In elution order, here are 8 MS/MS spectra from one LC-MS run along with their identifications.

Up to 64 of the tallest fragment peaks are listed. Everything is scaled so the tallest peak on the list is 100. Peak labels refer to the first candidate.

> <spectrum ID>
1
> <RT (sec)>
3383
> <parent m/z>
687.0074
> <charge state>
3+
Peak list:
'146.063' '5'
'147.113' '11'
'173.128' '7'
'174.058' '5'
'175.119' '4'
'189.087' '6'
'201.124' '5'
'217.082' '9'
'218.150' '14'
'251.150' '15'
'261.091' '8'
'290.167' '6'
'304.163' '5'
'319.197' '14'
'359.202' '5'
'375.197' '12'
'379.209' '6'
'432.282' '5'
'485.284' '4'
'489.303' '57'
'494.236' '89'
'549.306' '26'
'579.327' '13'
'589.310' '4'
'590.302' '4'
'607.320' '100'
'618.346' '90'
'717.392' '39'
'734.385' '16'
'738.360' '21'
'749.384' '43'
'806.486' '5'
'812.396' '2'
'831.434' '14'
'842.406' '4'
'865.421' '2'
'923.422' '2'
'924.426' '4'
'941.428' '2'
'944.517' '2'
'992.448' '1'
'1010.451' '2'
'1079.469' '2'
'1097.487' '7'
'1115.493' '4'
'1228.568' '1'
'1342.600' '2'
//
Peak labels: 147.11 -> y(1) +K | 549.31 -> y(5) | 717.39 -> y(7) +PA | 359.20 -> y(7)^2 | 831.43 -> y(8) +N | 944.52 -> y(9) +L | 217.08 -> b(2) +SE | 941.43 -> b(9) | 1115.49 -> b(11) +SS | 1228.57 -> b(12) +L | 923.42 -> b(9)-H2O | 924.43 -> b(9)-NH3 | 1010.45 -> b(10)-H2O | 1097.49 -> b(11)-H2O | 189.09 -> a(2)
Candidate: SEFKGFGTSSSLNPAPSAFK [90%]
Molecular formula: C93H139N23O30 | Monoisotopic mass: 2058.0058 Da | Measured neutral mass: 2058.000 Da | Stretches of unproven order: S1-E2, F3-S9, P14-A15, P16-F19

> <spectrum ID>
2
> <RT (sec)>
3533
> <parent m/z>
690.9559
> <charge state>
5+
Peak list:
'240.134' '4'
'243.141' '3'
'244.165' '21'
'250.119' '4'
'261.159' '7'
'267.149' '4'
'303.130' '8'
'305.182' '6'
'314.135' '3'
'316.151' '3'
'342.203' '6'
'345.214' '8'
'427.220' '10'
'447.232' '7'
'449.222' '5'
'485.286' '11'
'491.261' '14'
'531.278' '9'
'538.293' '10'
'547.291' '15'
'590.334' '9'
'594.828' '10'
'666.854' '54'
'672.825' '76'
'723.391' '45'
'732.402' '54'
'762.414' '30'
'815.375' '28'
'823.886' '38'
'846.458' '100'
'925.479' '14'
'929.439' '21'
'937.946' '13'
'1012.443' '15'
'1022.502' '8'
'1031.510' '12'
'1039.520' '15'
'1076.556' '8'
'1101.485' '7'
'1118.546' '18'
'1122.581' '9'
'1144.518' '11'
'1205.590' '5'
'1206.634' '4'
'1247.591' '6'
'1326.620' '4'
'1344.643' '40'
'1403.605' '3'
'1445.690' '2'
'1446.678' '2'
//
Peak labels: 244.17 -> y(2) +PK | 345.21 -> y(3) +T | 531.28 -> y(5) +GE | 1031.51 -> y(9) | 1118.55 -> y(10) +S | 1247.59 -> y(11) +E | 1344.64 -> y(12) +P | 672.83 -> y(12)^2 | 1445.69 -> y(13) +T | 823.89 -> y(15)^2 +SN | 937.95 -> y(17)^2 +DI | 447.23 -> b(8)^2 | 547.29 -> b(10)^2 +LS | 732.40 -> b(14)^2 | 846.46 -> b(16)^2 +LD | 1326.62 -> y(12)-H2O | 815.38 -> y(15)-NH3^2 | 1076.56 -> b(10)-NH3 | 594.83 -> b(11)-H2O^2 | 666.85 -> b(13)-H2O^2 | 723.39 -> b(14)-H2O^2 | 303.13 -> int(SNT) | 314.14 -> int(PES) | 316.15 -> int(DIS) | 342.20 -> int(LLD)
Candidate: KRPSAEHSLSIGSLLDISNTPESSIHYGETPK [90%]
Molecular formula: C149H240N42O52 | Monoisotopic mass: 3449.7427 Da | Measured neutral mass: 3449.743 Da | Stretches of unproven order: K1-S8, L9-S10, I11-L14, S18-N19, S24-Y27, G28-E29, P31-K32
Likely also present: LFTAHNNMTNYATVWASK [z=3] - 261.16 -> b(2) | 305.18 -> y(3) | 491.26 -> y(4) | 762.41 -> y(7) | 925.48 -> y(8) | 1039.52 -> y(9) | 1144.52 -> b(10)

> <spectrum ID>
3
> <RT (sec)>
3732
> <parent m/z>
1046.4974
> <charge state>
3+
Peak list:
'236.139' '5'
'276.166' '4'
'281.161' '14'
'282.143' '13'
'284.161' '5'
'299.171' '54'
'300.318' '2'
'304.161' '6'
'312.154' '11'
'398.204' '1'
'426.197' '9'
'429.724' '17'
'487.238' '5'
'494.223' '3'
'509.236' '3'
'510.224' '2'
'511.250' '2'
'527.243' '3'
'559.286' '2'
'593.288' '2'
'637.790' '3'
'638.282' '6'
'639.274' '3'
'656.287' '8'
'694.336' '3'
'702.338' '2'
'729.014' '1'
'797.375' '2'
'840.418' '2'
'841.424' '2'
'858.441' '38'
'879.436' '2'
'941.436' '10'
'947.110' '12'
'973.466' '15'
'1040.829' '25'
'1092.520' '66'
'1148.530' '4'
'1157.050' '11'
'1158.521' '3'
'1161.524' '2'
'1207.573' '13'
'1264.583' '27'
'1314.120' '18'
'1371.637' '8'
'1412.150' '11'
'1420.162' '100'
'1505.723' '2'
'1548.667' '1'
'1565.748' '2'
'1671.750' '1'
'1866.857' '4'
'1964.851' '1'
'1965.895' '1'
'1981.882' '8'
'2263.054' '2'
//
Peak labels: 304.16 -> y(2) +ER | 858.44 -> y(7) | 429.72 -> y(7)^2 | 973.47 -> y(8) +D | 487.24 -> y(8)^2 | 637.79 -> y(10)^2 +WD | 694.34 -> y(11)^2 +I | 1092.52 -> y(18)^2 | 1157.05 -> y(19)^2 +E | 1207.57 -> y(20)^2 +T | 1264.58 -> y(21)^2 +N | 1314.12 -> y(22)^2 +V | 1371.64 -> y(23)^2 +D | 1420.16 -> y(24)^2 +P | 947.11 -> y(24)^3 | 299.17 -> b(3) +QAV | 511.25 -> b(5) +PD | 1148.53 -> y(19)-NH3^2 | 281.16 -> b(3)-H2O | 282.14 -> b(3)-NH3 | 494.22 -> b(5)-NH3 | 593.29 -> b(6)-NH3 | 1040.83 -> precursor-NH3^3 | 312.15 -> int(VPD) | 426.20 -> int(PDVN) | 527.24 -> int(PDVNT) | 656.29 -> int(PDVNTE)
Candidate: QAVPDVNTEPSQNEQIIWDDPTAREER [99%]
Molecular formula: C132H205N39O50 | Monoisotopic mass: 3136.4697 Da | Measured neutral mass: 3136.470 Da | Stretches of unproven order: Q1-V3, P10-I16, W18-D19, P21-E25, E26-R27

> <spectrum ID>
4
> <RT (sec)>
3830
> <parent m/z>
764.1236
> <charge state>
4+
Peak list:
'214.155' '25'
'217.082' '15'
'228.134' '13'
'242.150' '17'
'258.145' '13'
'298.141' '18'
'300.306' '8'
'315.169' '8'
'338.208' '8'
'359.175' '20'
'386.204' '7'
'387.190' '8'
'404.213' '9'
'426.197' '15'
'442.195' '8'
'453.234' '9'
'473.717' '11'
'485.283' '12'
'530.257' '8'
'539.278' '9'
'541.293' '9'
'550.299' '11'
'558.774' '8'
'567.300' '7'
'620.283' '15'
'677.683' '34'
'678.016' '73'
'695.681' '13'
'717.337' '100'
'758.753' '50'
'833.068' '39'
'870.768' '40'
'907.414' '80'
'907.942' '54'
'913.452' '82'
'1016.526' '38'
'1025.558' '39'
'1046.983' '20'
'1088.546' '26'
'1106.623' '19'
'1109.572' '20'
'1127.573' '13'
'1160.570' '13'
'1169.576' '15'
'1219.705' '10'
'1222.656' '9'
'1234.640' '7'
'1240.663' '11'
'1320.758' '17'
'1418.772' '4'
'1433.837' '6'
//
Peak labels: 404.21 -> y(3) +QEK | 620.28 -> y(5) +SE | 717.34 -> y(6) +P | 359.18 -> y(6)^2 | 907.41 -> y(14)^2 | 833.07 -> y(19)^3 | 870.77 -> y(20)^3 +I | 913.45 -> y(21)^3 +Q | 217.08 -> b(2) +ES | 1127.57 -> b(9) | 1240.66 -> b(10) +L | 258.15 -> y(2)-H2O | 386.20 -> y(3)-H2O | 387.19 -> y(3)-NH3 | 298.14 -> b(3)-H2O | 426.20 -> b(4)-H2O | 539.28 -> b(5)-H2O | 1109.57 -> b(9)-H2O | 1222.66 -> b(10)-H2O | 1160.57 -> b(18)-NH3^2 | 228.13 -> int(VQ) | 315.17 -> int(SVQ) | 442.20 -> int(PSEQ)
Candidate: ESVQILRDWLYEHRYNAYPSEQEK [90%]
Molecular formula: C137H201N37O43 | Monoisotopic mass: 3052.4679 Da | Measured neutral mass: 3052.465 Da | Stretches of unproven order: E1-S2, L6-W9, Y11-Y18, S20-E21, Q22-K24
Likely also present: QLLDETSAITLTSTWKEVKK [z=3] - 242.15 -> b(2) | 1106.62 -> y(9) | 1219.71 -> y(10) | 1320.76 -> y(11) | 1433.84 -> y(12)

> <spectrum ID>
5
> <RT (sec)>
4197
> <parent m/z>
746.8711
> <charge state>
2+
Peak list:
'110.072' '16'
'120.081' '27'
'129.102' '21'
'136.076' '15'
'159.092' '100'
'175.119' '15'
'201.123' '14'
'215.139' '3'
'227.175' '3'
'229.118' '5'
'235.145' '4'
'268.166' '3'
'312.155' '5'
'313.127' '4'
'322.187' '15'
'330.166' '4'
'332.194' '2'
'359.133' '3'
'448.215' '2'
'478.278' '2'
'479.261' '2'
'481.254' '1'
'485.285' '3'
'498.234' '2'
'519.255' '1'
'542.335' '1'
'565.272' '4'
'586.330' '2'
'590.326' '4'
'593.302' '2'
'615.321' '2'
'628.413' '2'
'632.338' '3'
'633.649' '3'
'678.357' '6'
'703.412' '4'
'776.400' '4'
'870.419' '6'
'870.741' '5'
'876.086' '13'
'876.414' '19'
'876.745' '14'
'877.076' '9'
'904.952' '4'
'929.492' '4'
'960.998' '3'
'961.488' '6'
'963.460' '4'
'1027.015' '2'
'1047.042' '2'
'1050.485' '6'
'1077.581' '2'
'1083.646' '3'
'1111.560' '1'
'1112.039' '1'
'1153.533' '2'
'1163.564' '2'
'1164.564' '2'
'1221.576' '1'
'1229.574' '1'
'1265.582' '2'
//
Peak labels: 175.12 -> y(1) +R | 448.22 -> y(4) +GSE | 519.26 -> y(5) +A | 632.34 -> y(6) +L | 963.46 -> y(9) +LCD | 1050.49 -> y(10) +S | 1163.56 -> y(11) +L | 201.12 -> b(2) +IS | 330.17 -> b(3) +E | 312.16 -> b(3)-H2O | 1164.56 -> y(11) iso1
Candidate: ISELSLCDLAGSER [90%]
Molecular formula: C61H105N17O24S | Monoisotopic mass: 1491.7239 Da | Measured neutral mass: 1491.728 Da | Stretches of unproven order: I1-S2, L6-D8, G11-E13

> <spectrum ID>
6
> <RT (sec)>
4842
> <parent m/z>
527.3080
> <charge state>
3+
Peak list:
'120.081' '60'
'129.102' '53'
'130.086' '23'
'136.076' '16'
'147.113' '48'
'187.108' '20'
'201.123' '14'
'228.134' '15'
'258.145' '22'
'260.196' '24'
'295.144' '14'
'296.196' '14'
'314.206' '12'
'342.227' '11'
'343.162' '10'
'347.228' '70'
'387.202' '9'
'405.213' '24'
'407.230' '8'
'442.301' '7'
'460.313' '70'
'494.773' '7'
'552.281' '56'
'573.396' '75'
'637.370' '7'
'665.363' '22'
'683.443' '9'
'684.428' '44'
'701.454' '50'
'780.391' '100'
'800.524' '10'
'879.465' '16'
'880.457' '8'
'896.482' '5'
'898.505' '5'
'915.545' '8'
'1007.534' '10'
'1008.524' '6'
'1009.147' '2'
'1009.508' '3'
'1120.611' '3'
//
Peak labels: 147.11 -> y(1) +K | 260.20 -> y(2) +L | 347.23 -> y(3) +S | 460.31 -> y(4) +L | 573.40 -> y(5) +I | 701.45 -> y(6) +Q | 800.52 -> y(7) +V | 915.55 -> y(8) +D | 258.15 -> b(2) +KE | 405.21 -> b(3) +F | 552.28 -> b(4) +F | 665.36 -> b(5) +L | 780.39 -> b(6) +D | 879.47 -> b(7) +V | 1120.61 -> b(9) +QI | 129.10 -> y(1)-H2O | 130.09 -> y(1)-NH3 | 442.30 -> y(4)-H2O | 683.44 -> y(6)-H2O | 684.43 -> y(6)-NH3 | 342.23 -> y(6)-H2O^2 | 387.20 -> b(3)-H2O | 637.37 -> a(5) | 201.12 -> int(LS) | 228.13 -> int(VQ) | 295.14 -> int(FF) | 296.20 -> int(ILS-H2O) | 314.21 -> int(ILS) | 343.16 -> int(DVQ) | 120.08 -> Imm-F
Candidate: KEFFLDVQILSLK [99%]
Molecular formula: C76H122N16O20 | Monoisotopic mass: 1578.9021 Da | Measured neutral mass: 1578.902 Da | Stretches of unproven order: K1-E2

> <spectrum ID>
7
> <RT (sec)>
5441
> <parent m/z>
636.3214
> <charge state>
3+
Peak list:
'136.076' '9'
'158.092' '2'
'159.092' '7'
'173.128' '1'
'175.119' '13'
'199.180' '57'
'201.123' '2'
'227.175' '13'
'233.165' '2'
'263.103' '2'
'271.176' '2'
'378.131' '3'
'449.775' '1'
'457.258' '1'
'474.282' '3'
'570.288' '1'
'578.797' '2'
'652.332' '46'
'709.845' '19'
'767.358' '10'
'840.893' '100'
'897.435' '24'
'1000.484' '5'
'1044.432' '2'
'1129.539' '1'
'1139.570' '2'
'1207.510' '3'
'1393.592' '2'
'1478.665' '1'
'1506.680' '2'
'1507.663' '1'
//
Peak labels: 175.12 -> y(1) +R | 474.28 -> y(3) +WL | 1000.48 -> y(7) | 578.80 -> y(8)^2 +R | 652.33 -> y(9)^2 +F | 709.85 -> y(10)^2 +D | 767.36 -> y(11)^2 +D | 840.89 -> y(12)^2 +F | 897.44 -> y(13)^2 +I | 227.18 -> b(2) +II | 158.09 -> y(1)-NH3 | 271.18 -> y(2)-NH3 | 457.26 -> y(3)-NH3 | 1139.57 -> y(8)-NH3 | 570.29 -> y(8)-NH3^2 | 199.18 -> a(2) | 263.10 -> int(FD) | 378.13 -> int(FDD) | 136.08 -> Imm-Y | 159.09 -> Imm-W
Candidate: IIFDDFREAYYWLR [99%]
Molecular formula: C93H127N21O23 | Monoisotopic mass: 1905.9414 Da | Measured neutral mass: 1905.942 Da | Stretches of unproven order: E8-Y11, W12-L13

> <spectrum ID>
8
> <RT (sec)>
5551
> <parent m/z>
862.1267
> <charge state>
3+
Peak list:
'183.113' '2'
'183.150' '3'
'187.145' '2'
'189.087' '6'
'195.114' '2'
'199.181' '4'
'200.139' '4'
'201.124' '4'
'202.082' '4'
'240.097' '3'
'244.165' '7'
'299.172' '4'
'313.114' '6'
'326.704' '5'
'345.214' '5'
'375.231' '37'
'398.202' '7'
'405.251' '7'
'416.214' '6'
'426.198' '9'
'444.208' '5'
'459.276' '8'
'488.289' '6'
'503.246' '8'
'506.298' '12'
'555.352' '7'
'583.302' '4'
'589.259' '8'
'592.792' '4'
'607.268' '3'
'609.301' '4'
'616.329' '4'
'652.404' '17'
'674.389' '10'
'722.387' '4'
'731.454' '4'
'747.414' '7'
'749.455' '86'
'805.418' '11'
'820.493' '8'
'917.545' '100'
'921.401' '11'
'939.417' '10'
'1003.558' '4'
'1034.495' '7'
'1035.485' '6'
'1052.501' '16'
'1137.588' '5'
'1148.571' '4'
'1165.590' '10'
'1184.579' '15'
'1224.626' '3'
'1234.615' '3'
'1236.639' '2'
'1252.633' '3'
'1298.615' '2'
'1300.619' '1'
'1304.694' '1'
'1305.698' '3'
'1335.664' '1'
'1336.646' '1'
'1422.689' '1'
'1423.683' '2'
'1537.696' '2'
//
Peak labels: 244.17 -> y(2) +PK | 345.21 -> y(3) +T | 555.35 -> y(5) +PI | 652.40 -> y(6) +P | 326.70 -> y(6)^2 | 749.46 -> y(7) +P | 375.23 -> y(7)^2 | 820.49 -> y(8) +A | 917.55 -> y(9) +P | 459.28 -> y(9)^2 | 444.21 -> b(5) | 607.27 -> b(6) +Y | 939.42 -> b(9) +FNA | 1052.50 -> b(10) +I | 1165.59 -> b(11) +I | 1252.63 -> b(12) +S | 313.11 -> b(4)-H2O | 426.20 -> b(5)-H2O | 589.26 -> b(6)-H2O | 921.40 -> b(9)-H2O | 1034.50 -> b(10)-H2O | 1035.49 -> b(10)-NH3 | 1148.57 -> b(11)-NH3 | 1234.62 -> b(12)-H2O | 1335.66 -> b(13)-H2O | 1336.65 -> b(13)-NH3 | 1422.69 -> b(14)-H2O | 1423.68 -> b(14)-NH3 | 416.21 -> a(5) | 1137.59 -> a(11) | 1224.63 -> a(12) | 183.11 -> int(IS-H2O) | 189.09 -> int(ST) | 195.11 -> int(PP) | 201.12 -> int(IS) | 202.08 -> int(SN) | 299.17 -> int(NAI) | 405.25 -> int(PPPI) | 506.30 -> int(PPPIT)
Candidate: EGSGLYFNAIISTSNIPAPPPITPK [99%]
Molecular formula: C119H186N28O36 | Monoisotopic mass: 2583.3585 Da | Measured neutral mass: 2583.358 Da | Stretches of unproven order: E1-L5, F7-A9, T13-I16, P21-I22, P24-K25

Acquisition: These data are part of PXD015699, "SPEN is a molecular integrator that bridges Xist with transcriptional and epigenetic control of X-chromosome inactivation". The sample was obtained from Mus musculus. Conditions of this sample: material: nuclear extract; extract: GFP-trap immunoprecipitate. Peptides were produced with trypsin as the protease. Fragmentation: HCD; instrument: Q Exactive HF-X.